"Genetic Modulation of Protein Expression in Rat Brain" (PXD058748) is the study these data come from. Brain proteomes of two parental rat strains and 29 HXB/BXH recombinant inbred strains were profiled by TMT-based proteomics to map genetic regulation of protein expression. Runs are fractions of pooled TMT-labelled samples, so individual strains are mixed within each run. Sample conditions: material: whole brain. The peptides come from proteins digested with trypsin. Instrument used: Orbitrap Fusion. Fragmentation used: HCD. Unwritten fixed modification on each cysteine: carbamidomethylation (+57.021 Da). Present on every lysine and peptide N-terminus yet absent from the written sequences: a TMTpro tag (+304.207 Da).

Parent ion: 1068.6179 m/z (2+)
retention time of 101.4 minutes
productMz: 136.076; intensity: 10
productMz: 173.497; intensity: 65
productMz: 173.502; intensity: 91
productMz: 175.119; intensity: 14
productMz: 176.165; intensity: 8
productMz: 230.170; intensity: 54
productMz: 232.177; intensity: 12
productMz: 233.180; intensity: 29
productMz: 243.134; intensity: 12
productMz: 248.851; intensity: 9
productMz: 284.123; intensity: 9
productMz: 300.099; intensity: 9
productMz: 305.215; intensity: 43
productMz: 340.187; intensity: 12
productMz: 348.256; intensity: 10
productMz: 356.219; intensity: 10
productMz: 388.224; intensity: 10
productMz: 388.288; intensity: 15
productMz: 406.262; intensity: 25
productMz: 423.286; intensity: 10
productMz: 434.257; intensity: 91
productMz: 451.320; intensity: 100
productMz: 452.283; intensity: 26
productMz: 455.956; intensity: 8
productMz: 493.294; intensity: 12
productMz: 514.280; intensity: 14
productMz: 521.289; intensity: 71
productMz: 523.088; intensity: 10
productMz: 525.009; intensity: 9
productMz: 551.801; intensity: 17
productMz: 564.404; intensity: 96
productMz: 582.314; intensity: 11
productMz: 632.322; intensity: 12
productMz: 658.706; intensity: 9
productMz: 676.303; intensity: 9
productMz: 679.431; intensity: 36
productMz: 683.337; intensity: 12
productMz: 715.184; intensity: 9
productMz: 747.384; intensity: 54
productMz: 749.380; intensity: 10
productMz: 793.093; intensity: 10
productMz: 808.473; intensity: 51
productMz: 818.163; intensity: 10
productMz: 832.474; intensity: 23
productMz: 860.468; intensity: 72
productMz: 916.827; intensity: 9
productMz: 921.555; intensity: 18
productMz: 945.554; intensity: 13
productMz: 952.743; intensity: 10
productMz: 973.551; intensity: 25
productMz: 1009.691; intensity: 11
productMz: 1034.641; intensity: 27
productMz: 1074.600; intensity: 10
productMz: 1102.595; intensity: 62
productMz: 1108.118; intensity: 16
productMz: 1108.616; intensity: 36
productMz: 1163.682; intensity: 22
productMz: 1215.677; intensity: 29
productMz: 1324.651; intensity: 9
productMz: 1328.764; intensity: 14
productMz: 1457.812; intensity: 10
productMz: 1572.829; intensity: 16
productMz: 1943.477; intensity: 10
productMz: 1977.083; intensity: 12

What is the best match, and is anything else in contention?
ESPELLELIEDLK
Estimated probability: 99%
Other contenders: -

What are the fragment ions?
int(EL) = 243.13, cleaved tag = 305.22, int(PEL) = 340.19, int(ELL) = 356.22, a1 = 406.26, b1 = 434.26, y1 = 451.32, a2 = 493.29, b2 = 521.29, y2 = 564.40, int(PELLE) = 582.31, y3 = 679.43, b4 = 747.38, y4 = 808.47, a5 = 832.47, b5 = 860.47, y5 = 921.56, a6 = 945.55, b6 = 973.55, y6 = 1034.64, a7 = 1074.60, b7 = 1102.60, y7 = 1163.68, b8 = 1215.68, b9 = 1328.76, b10 = 1457.81, b11 = 1572.83